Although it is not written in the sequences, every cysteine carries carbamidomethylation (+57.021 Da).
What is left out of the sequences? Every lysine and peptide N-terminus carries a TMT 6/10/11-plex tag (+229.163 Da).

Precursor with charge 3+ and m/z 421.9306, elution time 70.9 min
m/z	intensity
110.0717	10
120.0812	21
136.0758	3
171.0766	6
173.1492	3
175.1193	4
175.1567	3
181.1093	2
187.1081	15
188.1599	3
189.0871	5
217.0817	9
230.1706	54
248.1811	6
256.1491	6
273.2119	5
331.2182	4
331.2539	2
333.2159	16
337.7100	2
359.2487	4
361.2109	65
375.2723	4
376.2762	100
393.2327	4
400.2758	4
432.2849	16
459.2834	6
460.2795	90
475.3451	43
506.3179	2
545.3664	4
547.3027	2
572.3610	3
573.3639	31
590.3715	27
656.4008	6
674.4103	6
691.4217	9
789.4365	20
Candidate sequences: {"MVITDVK": "confident"}
Chemical formula: C51[13C]8H104N10[15N]2O15S
Precursor mass error: +2.0 ppm
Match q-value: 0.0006
Source protein: Alpha-2-macroglobulin (A2M, A0ABI7YCN6)
Neutral mass: 1262.770 Da
Peptide ends: one end was not made by the enzyme
Residues the ladder does not order: none
Matched peaks: y1 (376.2762), y2 (475.3451), y3 (590.3715), y4 (691.4217), b1 (361.2109), b2 (460.2795), b3 (573.3639), b4 (674.4103), b5 (789.4365), y1-NH3 (359.2487), y3-H2O (572.3610), b4-H2O (656.4008), a1 (333.2159), a2 (432.2849), a3 (545.3664), internal TD-CO (189.0871), internal TD (217.0817), intact tag (230.1706)

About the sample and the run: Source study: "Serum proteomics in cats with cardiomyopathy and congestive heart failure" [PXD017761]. Species of origin: Felis catus. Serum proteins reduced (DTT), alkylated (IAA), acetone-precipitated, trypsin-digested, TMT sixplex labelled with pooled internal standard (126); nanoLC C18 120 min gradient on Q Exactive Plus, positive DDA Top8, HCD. The sample: material: serum. The enzyme used for digestion was trypsin.